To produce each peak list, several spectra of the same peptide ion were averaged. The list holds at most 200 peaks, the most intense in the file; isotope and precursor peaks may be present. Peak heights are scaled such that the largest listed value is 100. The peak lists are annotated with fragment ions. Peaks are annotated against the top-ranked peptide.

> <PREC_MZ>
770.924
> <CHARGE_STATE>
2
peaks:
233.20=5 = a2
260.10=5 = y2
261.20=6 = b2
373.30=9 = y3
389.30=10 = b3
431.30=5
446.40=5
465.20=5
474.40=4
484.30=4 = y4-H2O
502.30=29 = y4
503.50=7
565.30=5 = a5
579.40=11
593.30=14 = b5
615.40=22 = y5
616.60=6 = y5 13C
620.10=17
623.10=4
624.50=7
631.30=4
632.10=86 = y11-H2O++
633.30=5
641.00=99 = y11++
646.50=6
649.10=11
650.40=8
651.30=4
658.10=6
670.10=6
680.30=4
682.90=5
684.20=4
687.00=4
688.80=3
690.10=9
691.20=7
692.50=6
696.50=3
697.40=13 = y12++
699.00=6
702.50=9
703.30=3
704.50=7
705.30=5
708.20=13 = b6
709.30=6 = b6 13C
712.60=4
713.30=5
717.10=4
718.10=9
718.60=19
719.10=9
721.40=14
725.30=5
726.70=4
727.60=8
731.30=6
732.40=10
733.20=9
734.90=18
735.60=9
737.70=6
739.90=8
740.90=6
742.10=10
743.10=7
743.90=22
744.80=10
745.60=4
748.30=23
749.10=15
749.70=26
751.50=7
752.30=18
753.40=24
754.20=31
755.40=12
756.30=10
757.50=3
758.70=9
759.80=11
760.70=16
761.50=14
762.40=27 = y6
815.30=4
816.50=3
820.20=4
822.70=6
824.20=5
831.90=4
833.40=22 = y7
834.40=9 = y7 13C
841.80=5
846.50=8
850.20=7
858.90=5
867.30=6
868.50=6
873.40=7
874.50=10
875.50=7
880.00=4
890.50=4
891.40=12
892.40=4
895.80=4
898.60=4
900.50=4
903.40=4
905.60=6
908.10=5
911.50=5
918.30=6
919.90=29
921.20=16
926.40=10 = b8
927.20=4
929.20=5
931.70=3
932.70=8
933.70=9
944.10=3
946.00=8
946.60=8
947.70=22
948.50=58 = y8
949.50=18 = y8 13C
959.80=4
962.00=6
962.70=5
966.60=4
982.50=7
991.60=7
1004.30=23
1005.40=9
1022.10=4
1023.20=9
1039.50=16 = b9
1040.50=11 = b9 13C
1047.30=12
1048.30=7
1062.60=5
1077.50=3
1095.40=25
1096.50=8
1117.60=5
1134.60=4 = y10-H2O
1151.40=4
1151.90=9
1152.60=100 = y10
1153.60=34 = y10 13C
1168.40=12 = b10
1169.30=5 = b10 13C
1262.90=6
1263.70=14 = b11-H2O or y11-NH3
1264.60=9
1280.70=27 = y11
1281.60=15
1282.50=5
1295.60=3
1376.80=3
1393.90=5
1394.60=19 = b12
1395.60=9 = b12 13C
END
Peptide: FLQGFDAFLELLK 99%
Molecular formula: C76H113N15O19
Monoisotopic mass: 1539.8337 Da

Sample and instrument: Species of origin: Rattus norvegicus. Dissociation method: CID. Fragment masses are of low resolution, good to about 0.5 m/z.